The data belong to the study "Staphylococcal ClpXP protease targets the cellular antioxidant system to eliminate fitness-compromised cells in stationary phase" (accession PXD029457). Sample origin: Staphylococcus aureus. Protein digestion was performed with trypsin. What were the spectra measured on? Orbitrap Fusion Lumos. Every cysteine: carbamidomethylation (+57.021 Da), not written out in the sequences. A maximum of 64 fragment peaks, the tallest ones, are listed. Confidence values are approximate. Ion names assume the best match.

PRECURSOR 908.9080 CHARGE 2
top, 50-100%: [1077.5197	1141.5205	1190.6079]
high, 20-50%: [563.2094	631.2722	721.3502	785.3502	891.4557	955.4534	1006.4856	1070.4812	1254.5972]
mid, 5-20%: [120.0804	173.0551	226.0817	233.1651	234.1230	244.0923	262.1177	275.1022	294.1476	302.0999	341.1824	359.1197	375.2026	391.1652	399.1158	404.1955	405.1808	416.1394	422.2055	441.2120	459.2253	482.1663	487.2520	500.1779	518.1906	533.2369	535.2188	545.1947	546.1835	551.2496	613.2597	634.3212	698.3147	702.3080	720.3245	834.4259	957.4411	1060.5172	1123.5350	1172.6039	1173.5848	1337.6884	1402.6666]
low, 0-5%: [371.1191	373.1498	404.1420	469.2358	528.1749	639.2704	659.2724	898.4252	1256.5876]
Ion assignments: immonium F (120.0804), b2 (173.0551), internal EN-H2O (226.0817), internal NF-CO (234.1230), internal EN (244.0923), internal NF (262.1177), y2 (294.1476), b3 (302.0999), internal DEN (359.1197), internal NFI (375.2026), b4-NH3 (399.1158), y3-H2O (404.1955), y3-NH3 (405.1808), b4 (416.1394), y3 (422.2055), y4-CH4SO (487.2520), y4-H2O (533.2369), b5-H2O (545.1947), b5-NH3 (546.1835), y4 (551.2496), b5 (563.2094), y5-CH4SO (634.3212), b6-NH3 (659.2724), y5 (698.3147), y6-CH4SO (721.3502), y6 (785.3502), y8-CH4SO (891.4557), y7 (898.4252), y8 (955.4534), y9-CH4SO (1006.4856), y9 (1070.4812), y10-CH4SO (1077.5197), y10 (1141.5205), y11-CH4SO (1190.6079), y11 (1254.5972)
Candidate sequences:
  GDENFIADGLSFEQM(ox)K: 0.99
PTMs: oxidation on M15
Formula: C78H117N19O29S
Calculated monoisotopic mass: 1815.7985 Da
Mass error: +1.6 ppm
Intensity explained: 78%
Bond coverage: 13 of 15
Protein match: Glycine--tRNA ligase (glyQS, P67034)
Location: 112-127
Neutral mass: 1815.801 Da